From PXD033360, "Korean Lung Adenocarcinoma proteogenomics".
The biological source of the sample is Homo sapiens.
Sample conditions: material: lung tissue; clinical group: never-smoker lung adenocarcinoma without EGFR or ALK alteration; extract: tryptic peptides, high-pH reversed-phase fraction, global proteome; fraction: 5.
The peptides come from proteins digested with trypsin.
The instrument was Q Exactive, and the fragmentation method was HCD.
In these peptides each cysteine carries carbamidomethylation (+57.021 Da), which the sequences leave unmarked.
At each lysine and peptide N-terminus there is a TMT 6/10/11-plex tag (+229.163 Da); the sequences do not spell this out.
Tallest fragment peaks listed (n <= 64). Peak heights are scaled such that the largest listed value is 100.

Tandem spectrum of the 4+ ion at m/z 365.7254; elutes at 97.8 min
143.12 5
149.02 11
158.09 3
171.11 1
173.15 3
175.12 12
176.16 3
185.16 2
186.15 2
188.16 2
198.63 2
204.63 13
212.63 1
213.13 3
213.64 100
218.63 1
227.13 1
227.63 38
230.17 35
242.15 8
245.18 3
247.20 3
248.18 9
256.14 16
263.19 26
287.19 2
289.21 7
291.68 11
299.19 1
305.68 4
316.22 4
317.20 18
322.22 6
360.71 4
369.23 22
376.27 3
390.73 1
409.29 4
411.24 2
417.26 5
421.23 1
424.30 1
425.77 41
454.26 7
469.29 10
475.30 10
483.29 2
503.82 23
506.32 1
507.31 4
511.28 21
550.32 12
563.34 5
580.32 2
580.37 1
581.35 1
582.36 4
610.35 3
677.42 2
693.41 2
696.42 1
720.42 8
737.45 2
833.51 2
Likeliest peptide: SHGKDTK
Confidence in the match: 0.75
Also possible: none close
Observed mass: 1458.872 Da
What each peak is:
143.12 5 ?
149.02 11 ?
158.09 3 ?
171.11 1 ?
173.15 3 ?
175.12 12 ?
176.16 3 ?
185.16 2 ?
186.15 2 ?
188.16 2 ?
198.63 2 ?
204.63 13 ?
212.63 1 ?
213.13 3 ?
213.64 100 ?
218.63 1 b2-H2O^2
227.13 1 ?
227.63 38 b2^2
230.17 35 whole tag
242.15 8 ?
245.18 3 ?
247.20 3 ?
248.18 9 ?
256.14 16 b3^2
263.19 26 ?
287.19 2 ?
289.21 7 a1
291.68 11 ?
299.19 1 ?
305.68 4 ?
316.22 4 ?
317.20 18 b1
322.22 6 ?
360.71 4 ?
369.23 22 ?
376.27 3 y1
390.73 1 ?
409.29 4 ?
411.24 2 ?
417.26 5 ?
421.23 1 ?
424.30 1 ?
425.77 41 b4-H2O^2
454.26 7 b2
469.29 10 ?
475.30 10 y4^2
483.29 2 a3
503.82 23 y5^2
506.32 1 ?
507.31 4 ?
511.28 21 b3
550.32 12 ?
563.34 5 y6-H2O^2
580.32 2 ?
580.37 1 ?
581.35 1 ?
582.36 4 ?
610.35 3 ?
677.42 2 ?
693.41 2 ?
696.42 1 ?
720.42 8 ?
737.45 2 ?
833.51 2 ?